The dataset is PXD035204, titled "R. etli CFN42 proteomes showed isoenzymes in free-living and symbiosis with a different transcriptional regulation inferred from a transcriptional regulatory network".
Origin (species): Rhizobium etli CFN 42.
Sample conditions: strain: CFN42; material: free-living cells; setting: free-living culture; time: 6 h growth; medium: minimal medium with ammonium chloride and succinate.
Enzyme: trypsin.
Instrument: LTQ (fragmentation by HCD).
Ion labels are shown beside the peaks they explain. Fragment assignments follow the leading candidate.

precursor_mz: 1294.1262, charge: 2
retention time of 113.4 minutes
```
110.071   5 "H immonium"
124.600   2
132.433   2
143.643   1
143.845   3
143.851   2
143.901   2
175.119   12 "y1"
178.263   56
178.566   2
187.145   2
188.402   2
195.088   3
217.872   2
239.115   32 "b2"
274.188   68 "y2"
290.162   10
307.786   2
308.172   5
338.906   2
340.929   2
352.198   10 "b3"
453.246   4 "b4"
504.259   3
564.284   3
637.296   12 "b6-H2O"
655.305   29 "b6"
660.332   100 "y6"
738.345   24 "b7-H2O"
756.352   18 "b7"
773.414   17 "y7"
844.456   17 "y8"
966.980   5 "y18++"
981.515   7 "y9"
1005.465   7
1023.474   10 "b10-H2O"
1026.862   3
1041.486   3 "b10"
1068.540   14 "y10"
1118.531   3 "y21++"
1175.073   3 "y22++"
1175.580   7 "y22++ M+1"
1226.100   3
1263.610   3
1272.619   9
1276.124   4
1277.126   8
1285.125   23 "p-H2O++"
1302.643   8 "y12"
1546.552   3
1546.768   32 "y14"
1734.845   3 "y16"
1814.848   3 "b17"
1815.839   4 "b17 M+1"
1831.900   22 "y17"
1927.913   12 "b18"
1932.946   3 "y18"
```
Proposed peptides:
* HTITSDTPSTPFSFSHAIPSSDVR - very strong
Mods: none | Formula: C113H171N31O39 | Mass error: +1.1 ppm | Share of listed intensity explained: 78% | Protein match: Carbamoyl-phosphate-synthetase protein (RHE_CH01519, Q2KA14) | Location: 321-344 | Organism: Rhizobium etli | Measured neutral mass: 2586.238 Da | Order taken from the database: H1-T2, S5-D6, S9-T10, P11-F12, S13-F14, P19-D22